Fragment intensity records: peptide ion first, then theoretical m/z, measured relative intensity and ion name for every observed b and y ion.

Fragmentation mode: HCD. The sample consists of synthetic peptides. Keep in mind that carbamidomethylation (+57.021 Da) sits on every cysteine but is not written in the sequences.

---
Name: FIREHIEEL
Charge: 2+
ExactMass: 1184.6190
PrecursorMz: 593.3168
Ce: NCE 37
mass: [132.102, 261.145, 261.160, 342.185, 398.727, 417.261, 463.241, 463.248, 527.769, 546.303, 683.362, 796.446, 925.474, 925.489, 1038.558, 1054.532]
rel_int: [115, 8, 7, 251, 85, 60, 121, 121, 38, 91, 1000, 89, 114, 114, 10, 20]
label: ["y1", "y2", "b2", "b5²⁺", "b6²⁺", "b3", "y7²⁺", "b7²⁺", "b8²⁺", "b4", "b5", "b6", "y7", "b7", "y8", "b8"]

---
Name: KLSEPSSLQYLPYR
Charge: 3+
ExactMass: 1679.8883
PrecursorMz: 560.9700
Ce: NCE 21
mass: [175.119, 218.121, 242.186, 274.663, 278.160, 329.218, 338.182, 356.195, 365.193, 420.224, 421.735, 435.235, 458.261, 476.766, 485.764, 520.282, 548.319, 567.295, 612.325, 623.838, 642.346, 711.382, 720.362, 729.378, 776.904, 839.441, 842.462, 952.525, 970.520, 1039.557, 1133.584, 1246.668]
rel_int: [31, 112, 8, 88, 7, 11, 20, 147, 22, 137, 121, 926, 160, 84, 257, 16, 437, 387, 76, 176, 58, 1000, 7, 386, 9, 322, 281, 21, 235, 8, 135, 23]
label: ["y1", "y3²⁺", "b2", "y4²⁺", "b5²⁺", "b3", "y2", "y5²⁺", "b7²⁺", "y6²⁺", "b8²⁺", "y3", "b4", "y7²⁺", "b9²⁺", "y8²⁺", "y4", "b10²⁺", "y10²⁺", "b11²⁺", "b6", "y5", "y12²⁺", "b7", "y13²⁺", "y6", "b8", "y7", "b9", "y8", "b10", "b11"]

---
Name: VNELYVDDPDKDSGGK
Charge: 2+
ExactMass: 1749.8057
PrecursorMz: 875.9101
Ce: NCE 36
mass: [147.113, 204.134, 214.119, 261.156, 343.161, 348.188, 402.198, 456.245, 463.215, 566.759, 591.310, 619.309, 648.291, 706.337, 803.389, 918.416, 1033.443, 1132.512, 1295.575, 1408.659]
rel_int: [21, 59, 581, 28, 720, 223, 16, 48, 155, 19, 239, 28, 58, 62, 1000, 140, 243, 225, 170, 29]
label: ["y1", "y2", "b2", "y3", "b3", "y4", "y8²⁺", "b4", "y5", "y11²⁺", "y6", "b5", "y12²⁺", "y7", "y8", "y9", "y10", "y11", "y12", "y13"]